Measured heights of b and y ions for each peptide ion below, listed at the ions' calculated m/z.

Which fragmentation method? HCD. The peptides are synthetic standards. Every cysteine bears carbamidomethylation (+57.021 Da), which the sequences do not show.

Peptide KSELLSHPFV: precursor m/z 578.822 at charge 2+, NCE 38
118.086,30 [y1];216.134,126 [b2];265.155,799 [y2];
329.692,16 [b6^2+];345.177,68 [b3];362.207,999 [y3];
398.222,163 [b7^2+];446.748,18 [b8^2+];458.261,129 [b4];
499.266,137 [y4];571.345,113 [b5];586.298,143 [y5];
658.377,229 [b6];699.382,115 [y6];795.436,625 [b7];
812.466,91 [y7];941.509,87 [y8];1028.541,215 [y9]

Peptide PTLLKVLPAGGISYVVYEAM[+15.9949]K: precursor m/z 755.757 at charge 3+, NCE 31
147.113,106 [y1];199.108,139 [b2];294.148,130 [y2];
312.192,76 [b3];365.185,148 [y3];425.276,71 [b4];
494.228,175 [y4];524.332,247 [b11^2+];553.371,74 [b5];
580.874,86 [b12^2+];624.390,218 [b13^2+];652.439,119 [b6];
657.291,401 [y5];705.921,52 [b14^2+];750.874,92 [y14^2+];
756.360,999 [y6];765.523,265 [b7];855.428,375 [y7];
1018.491,207 [y8];1047.656,379 [b11];1105.523,416 [y9];
1160.740,64 [b12]

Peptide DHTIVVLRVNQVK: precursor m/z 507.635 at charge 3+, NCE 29
147.113,573 [y1];246.181,128 [y2];253.093,719 [b2];
354.141,130 [b3];467.225,28 [b4];467.777,22 [b8^2+];
478.306,44 [y8^2+];527.840,180 [y9^2+];566.293,26 [b5];
574.333,56 [b10^2+];584.382,471 [y10^2+];634.906,999 [y11^2+];
638.362,187 [b11^2+];687.896,68 [b12^2+]

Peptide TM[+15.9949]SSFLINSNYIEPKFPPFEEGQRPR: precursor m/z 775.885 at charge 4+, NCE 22
175.119,34 [y1];249.090,834 [b2];307.180,27 [y5^2+];
336.122,208 [b3];371.701,41 [y6^2+];423.154,126 [b4];
528.948,64 [y13^3+];570.223,82 [b5];571.962,21 [y14^3+];
606.810,102 [y10^2+];664.011,36 [y16^3+];680.344,44 [y11^2+];
683.307,119 [b6];702.025,30 [y17^3+];731.036,107 [y18^3+];
744.391,35 [y12^2+];769.050,649 [y19^3+];792.918,239 [y13^2+];
796.391,76 [b7];806.745,673 [y20^3+];844.440,518 [y21^3+];
857.439,77 [y14^2+];893.462,292 [y22^3+];913.981,73 [y15^2+];
922.473,247 [y23^3+];951.484,999 [y24^3+];995.513,35 [y16^2+];
1000.496,40 [y25^3+];1096.050,26 [y18^2+];1153.072,44 [y19^2+];
1209.614,38 [y20^2+]

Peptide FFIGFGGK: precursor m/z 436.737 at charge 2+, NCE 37
147.113,208 [y1];204.134,351 [y2];261.156,999 [y3];
295.144,146 [b2];363.203,6 [y7^2+];408.224,387 [y4];
408.228,387 [b3];465.246,850 [y5];465.250,850 [b4];
578.330,467 [y6];725.398,101 [y7]

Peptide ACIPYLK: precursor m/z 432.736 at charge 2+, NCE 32
147.113,121 [y1];232.075,686 [b2];260.197,332 [y2];
260.660,29 [y4^2+];345.159,27 [b3];397.217,16 [y6^2+];
423.260,143 [y3];442.212,6 [b4];520.313,999 [y4];
605.275,4 [b5];633.397,353 [y5];793.428,66 [y6]

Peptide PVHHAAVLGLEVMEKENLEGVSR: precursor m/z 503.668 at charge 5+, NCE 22
197.128,36 [b2];262.151,161 [y2];356.698,41 [b7^2+];
375.545,39 [b11^3+];408.568,54 [b12^3+];413.240,81 [b8^2+];
418.241,798 [y4];431.215,99 [y11^3+];441.751,635 [b9^2+];
452.230,36 [y8^2+];464.238,102 [y12^3+];495.262,185 [b14^3+];
498.293,482 [b10^2+];516.278,59 [y9^2+];547.283,412 [y5];
562.814,999 [b11^2+];580.799,239 [y10^2+];612.348,324 [b12^2+];
618.989,158 [b17^3+];646.319,750 [y11^2+];695.853,362 [y12^2+];
760.375,89 [y13^2+];870.959,102 [b16^2+];882.494,95 [b9];
927.980,70 [b17^2+]

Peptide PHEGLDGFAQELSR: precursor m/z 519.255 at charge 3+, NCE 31
175.119,256 [y1];235.119,245 [b2];262.151,253 [y2];
316.672,139 [y5^2+];325.151,60 [b6^2+];352.190,94 [y6^2+];
353.661,144 [b7^2+];364.162,62 [b3];375.235,480 [y3];
421.183,45 [b4];427.196,128 [b8^2+];462.714,88 [b9^2+];
504.278,962 [y4];534.267,99 [b5];632.336,999 [y5];
649.294,114 [b6];703.373,665 [y6];706.315,765 [b7];
853.384,604 [b8];924.421,271 [b9]

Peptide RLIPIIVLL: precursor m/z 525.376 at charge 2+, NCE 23
132.102,99 [y1];245.186,387 [y2];344.254,49 [y3];
353.752,151 [b6^2+];383.277,15 [b3];403.287,537 [b7^2+];
459.829,142 [b8^2+];593.413,99 [b5];706.497,599 [b6];
805.566,999 [b7];918.650,107 [b8]

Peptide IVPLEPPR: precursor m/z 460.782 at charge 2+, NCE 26
175.119,7 [y1];213.160,83 [b2];272.172,1 [y2];
306.179,5 [y5^2+];354.706,999 [y6^2+];369.224,150 [y3];
404.240,13 [y7^2+];498.267,172 [y4];611.351,86 [y5];
708.404,395 [y6];807.472,2 [y7]

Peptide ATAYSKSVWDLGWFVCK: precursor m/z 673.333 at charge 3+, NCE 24
136.075,81 [immonium Y];147.113,153 [y1];173.092,455 [b2];
307.143,283 [y2];370.183,94 [y5^2+];406.212,198 [y3];
455.236,154 [y7^2+];553.280,448 [y4];555.267,223 [b10^2+];
605.789,98 [y9^2+];611.809,101 [b11^2+];622.320,48 [b6];
640.320,78 [b12^2+];709.352,61 [b7];739.360,369 [y5];
762.887,84 [y12^2+];796.381,999 [y6];806.893,282 [b14^2+];
808.420,200 [b8];887.935,461 [y14^2+];909.465,267 [y7];
923.453,995 [y15^2+];1024.492,159 [y8];1109.526,318 [b10];
1210.571,51 [y9];1279.632,96 [b12]